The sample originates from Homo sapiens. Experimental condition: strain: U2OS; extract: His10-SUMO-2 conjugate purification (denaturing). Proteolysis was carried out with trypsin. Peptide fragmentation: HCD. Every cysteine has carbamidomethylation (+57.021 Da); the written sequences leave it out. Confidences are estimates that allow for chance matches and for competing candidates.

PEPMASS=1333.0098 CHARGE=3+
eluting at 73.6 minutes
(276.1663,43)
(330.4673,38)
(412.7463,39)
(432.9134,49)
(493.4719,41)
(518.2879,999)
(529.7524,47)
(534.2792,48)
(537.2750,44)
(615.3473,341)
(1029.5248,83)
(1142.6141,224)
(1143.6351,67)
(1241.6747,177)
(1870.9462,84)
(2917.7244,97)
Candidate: SQIHAPAPAPNDLATTPESVQLQDSWVLNSNVPLETR picked at isotope +1
Match confidence: low, 55%
Neutral mass: 3996.008 Da (M+1 peak)
Peak annotations:
276.1663	y2
518.2879	y4
615.3473	y5
1029.5248	y9
1142.6141	y10
1241.6747	y11
1870.9462	y16
537.2750	b5